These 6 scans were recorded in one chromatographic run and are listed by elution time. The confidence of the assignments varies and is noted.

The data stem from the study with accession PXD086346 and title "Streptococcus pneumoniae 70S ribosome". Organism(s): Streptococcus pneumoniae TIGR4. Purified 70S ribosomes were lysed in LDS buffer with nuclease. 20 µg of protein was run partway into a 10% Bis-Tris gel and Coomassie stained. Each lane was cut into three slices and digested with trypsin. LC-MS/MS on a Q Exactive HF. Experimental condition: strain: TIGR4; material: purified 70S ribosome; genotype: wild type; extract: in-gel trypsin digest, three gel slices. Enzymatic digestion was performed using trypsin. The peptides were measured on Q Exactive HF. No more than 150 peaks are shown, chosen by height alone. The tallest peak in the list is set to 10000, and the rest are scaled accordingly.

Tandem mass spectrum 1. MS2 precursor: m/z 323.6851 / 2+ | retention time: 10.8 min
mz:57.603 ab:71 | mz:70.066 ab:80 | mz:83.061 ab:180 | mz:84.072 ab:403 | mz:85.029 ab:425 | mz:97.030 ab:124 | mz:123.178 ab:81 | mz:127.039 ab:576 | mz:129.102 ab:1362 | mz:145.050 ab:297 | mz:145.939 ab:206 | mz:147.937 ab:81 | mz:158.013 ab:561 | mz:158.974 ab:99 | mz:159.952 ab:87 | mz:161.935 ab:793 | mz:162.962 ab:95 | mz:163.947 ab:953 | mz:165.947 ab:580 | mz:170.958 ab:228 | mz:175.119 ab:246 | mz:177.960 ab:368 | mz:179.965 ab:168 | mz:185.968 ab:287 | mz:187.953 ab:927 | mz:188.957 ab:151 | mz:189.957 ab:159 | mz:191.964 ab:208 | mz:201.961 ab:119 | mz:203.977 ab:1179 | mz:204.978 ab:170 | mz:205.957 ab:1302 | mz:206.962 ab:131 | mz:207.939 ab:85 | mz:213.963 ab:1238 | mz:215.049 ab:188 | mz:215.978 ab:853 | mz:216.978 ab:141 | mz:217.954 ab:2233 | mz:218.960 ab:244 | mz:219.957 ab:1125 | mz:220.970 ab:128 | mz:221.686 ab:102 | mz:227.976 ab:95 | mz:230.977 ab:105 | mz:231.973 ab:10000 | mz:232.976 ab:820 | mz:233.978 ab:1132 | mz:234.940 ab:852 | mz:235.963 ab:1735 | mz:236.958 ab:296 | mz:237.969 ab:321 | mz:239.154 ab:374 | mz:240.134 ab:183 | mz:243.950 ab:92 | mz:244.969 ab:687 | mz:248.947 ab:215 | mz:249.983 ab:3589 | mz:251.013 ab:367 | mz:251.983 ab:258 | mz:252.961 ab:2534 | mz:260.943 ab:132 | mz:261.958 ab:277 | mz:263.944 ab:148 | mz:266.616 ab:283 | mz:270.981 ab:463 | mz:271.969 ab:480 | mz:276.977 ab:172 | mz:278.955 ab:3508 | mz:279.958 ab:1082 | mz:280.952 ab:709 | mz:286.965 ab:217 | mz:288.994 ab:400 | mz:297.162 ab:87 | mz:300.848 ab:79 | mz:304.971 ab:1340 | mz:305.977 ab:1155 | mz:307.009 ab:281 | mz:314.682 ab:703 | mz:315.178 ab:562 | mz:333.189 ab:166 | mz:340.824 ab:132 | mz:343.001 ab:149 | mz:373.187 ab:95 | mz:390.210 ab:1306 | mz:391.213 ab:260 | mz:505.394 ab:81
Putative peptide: not identified

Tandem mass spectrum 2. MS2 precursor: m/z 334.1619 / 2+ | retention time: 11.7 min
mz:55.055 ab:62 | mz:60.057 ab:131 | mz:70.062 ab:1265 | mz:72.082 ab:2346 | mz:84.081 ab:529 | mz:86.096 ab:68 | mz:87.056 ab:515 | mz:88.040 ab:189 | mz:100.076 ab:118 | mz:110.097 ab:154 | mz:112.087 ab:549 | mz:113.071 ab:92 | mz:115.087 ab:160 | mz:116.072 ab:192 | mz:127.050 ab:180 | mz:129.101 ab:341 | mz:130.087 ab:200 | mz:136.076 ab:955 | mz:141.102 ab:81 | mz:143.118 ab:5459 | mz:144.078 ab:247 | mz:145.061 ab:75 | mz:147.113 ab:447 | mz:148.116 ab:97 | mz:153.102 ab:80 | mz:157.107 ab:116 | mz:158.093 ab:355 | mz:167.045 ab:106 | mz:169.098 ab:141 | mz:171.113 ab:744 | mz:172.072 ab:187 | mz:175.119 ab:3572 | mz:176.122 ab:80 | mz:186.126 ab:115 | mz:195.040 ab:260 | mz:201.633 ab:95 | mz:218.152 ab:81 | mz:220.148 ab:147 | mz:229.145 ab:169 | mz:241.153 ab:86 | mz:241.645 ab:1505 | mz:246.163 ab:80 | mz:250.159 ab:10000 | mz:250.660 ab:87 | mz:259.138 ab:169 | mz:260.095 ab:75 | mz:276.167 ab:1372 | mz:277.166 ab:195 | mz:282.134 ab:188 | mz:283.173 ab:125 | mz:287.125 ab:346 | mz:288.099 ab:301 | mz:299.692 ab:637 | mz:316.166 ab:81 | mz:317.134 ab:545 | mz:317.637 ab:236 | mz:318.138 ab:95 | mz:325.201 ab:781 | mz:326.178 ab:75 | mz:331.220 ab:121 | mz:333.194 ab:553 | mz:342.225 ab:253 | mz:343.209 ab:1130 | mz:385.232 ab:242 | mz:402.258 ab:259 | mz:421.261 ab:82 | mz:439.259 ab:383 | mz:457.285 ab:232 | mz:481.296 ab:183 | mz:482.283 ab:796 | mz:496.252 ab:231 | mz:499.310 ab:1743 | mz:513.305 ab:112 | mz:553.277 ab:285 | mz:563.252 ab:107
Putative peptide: unknown

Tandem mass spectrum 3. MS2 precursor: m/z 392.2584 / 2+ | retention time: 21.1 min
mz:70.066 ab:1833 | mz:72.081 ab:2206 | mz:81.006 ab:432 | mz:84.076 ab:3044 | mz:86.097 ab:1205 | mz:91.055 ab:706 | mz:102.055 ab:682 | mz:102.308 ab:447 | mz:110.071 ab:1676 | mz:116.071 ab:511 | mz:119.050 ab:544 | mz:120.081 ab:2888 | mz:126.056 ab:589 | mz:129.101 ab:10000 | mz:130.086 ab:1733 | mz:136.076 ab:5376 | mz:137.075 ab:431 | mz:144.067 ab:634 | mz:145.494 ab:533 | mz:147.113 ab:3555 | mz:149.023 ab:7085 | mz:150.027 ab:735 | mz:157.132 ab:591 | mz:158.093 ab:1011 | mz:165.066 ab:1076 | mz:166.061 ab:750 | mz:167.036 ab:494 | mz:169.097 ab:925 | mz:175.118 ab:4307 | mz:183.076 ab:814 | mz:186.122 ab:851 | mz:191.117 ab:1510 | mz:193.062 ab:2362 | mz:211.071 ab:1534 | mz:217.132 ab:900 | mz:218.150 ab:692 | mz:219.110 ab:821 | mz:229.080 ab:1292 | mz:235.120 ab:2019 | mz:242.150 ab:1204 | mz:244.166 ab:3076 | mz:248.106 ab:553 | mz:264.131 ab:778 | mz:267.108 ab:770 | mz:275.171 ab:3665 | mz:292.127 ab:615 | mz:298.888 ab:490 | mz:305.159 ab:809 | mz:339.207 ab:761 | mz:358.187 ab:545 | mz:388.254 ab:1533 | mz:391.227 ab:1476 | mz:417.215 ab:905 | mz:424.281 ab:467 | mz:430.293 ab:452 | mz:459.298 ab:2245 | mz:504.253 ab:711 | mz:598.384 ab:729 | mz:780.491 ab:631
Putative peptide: none found

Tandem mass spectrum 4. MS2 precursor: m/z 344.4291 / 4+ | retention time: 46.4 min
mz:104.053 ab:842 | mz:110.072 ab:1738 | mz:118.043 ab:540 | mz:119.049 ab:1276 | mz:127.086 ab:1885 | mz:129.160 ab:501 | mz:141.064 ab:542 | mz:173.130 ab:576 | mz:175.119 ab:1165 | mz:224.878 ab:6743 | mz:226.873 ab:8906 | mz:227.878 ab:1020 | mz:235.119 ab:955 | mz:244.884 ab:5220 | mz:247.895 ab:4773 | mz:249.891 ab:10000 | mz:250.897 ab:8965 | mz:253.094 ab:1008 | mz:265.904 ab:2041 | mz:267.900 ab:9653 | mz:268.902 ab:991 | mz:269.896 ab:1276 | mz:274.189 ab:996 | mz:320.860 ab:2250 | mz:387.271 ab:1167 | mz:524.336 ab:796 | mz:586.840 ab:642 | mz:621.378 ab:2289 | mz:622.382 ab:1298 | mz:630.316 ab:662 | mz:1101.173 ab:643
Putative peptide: AMADLDHPHIVR
Estimated confidence: fairly high
Fragment matches: 104.053 imm(M), 110.072 imm(H), 175.119 y1, 274.189 y2, 387.271 y3, 524.336 y4, 621.378 y5, 622.382 y5 13C

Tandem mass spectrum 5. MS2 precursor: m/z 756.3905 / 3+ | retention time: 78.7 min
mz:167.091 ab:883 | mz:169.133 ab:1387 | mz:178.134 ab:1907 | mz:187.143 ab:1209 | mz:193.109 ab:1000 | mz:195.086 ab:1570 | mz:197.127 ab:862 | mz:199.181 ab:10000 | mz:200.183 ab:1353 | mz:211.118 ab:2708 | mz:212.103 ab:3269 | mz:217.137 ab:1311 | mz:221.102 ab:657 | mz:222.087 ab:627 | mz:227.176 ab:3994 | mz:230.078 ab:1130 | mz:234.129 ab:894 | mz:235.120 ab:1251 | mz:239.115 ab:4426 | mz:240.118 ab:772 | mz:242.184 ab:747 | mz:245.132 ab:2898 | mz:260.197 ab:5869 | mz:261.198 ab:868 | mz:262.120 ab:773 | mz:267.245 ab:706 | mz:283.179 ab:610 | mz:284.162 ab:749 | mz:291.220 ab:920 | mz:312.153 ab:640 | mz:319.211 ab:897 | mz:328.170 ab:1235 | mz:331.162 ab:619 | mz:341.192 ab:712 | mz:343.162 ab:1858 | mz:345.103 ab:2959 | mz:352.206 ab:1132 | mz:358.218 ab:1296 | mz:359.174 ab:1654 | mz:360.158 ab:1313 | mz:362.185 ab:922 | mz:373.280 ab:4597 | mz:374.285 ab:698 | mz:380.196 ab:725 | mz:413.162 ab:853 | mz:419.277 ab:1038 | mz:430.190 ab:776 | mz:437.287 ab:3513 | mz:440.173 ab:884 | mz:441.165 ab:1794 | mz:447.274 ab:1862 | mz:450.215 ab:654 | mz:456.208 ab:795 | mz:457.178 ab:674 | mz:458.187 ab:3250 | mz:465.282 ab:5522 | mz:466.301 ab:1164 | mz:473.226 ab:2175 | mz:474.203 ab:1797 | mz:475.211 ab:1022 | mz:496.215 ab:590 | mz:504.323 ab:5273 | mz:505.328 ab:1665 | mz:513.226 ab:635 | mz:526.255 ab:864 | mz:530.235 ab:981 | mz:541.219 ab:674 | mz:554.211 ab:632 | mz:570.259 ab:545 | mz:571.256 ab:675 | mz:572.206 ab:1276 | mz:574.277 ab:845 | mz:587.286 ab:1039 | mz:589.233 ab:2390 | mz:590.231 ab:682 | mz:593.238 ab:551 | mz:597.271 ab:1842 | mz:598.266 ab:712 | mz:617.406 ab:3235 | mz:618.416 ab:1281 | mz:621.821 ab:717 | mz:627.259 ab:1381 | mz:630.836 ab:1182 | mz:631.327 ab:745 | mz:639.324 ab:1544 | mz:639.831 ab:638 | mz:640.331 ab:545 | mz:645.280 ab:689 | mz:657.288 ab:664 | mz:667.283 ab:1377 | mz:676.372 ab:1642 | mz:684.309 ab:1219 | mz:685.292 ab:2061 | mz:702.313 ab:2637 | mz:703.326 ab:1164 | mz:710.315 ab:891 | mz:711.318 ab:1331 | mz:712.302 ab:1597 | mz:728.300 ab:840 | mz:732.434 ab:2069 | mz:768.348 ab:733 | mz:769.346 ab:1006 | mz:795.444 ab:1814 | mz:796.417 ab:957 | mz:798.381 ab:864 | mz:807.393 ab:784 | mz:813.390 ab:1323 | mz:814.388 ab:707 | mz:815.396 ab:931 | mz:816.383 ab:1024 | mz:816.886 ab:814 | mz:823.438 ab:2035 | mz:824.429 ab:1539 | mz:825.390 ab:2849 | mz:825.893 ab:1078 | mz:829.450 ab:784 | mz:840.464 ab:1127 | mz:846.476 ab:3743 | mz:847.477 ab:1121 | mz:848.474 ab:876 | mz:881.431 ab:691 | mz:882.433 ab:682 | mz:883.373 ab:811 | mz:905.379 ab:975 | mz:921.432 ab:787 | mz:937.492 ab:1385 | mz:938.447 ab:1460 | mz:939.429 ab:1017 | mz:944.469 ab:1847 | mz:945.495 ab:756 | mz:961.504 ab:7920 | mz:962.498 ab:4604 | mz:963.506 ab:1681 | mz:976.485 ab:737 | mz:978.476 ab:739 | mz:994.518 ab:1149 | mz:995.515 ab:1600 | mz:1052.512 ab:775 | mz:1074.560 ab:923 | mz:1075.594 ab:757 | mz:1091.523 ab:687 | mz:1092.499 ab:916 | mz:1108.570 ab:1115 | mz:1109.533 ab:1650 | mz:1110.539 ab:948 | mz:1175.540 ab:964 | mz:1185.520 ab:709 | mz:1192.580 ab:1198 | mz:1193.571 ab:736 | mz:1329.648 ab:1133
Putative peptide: no reliable match

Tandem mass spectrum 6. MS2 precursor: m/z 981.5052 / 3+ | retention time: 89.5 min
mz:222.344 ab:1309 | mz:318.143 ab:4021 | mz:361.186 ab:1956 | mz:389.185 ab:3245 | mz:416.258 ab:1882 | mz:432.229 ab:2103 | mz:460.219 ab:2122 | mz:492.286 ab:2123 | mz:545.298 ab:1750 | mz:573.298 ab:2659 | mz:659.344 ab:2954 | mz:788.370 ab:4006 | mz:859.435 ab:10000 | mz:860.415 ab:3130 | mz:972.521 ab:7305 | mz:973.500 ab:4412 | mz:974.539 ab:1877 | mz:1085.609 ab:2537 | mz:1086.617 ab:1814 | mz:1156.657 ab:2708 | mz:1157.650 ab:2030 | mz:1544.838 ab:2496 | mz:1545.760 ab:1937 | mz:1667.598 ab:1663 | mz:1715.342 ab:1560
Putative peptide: GLPDTLETESIEIPGYAALLAENEGALR
Estimated confidence: low
Fragment matches: 318.143 internal-PGY, 389.185 internal-PGYA, 416.258 y4, 460.219 internal-PGYAA, 545.298 y5, 659.344 y6, 859.435 y8, 972.521 y9, 1085.609 y10, 1086.617 y10 13C, 1156.657 y11, 1157.650 y11 13C, 1544.838 y15